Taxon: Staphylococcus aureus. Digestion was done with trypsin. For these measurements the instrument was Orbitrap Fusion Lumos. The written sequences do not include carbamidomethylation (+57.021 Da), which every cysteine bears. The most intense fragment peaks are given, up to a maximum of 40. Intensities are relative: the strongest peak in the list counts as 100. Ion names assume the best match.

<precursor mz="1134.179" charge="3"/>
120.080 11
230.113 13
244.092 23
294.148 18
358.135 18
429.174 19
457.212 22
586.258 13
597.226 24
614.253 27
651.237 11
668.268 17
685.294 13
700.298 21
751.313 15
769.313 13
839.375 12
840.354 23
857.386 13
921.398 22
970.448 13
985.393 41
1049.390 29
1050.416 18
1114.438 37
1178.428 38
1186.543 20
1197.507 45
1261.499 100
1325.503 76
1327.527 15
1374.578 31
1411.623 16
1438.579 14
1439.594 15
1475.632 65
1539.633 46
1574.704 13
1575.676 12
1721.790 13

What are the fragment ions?
mz,ion
120.080,imm F
230.113,TQ internal
244.092,b2
294.148,y2
358.135,b3
429.174,b4
457.212,y3
586.258,y4
597.226,b6-NH3
614.253,b6
668.268,b7-NH3
685.294,b7
700.298,y5
769.313,b8-NH3
839.375,b9-H2O
840.354,b9-NH3
857.386,b9
970.448,b10
985.393,y8-CH4SO
1049.390,y8
1114.438,y9-CH4SO
1178.428,y9
1186.543,b12
1261.499,y10-CH4SO
1325.503,y10
1438.579,y11
1439.594,y11 isotope
1475.632,y12-CH4SO
1539.633,y12
1574.704,y13-CH4SO

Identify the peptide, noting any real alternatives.
- NENANAATALTDVTTQFVTIFESM(+15.99)DNEYM(+15.99)K (99%)

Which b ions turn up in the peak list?
b2, b3, b4, b6, b7, b9, b10 and b12.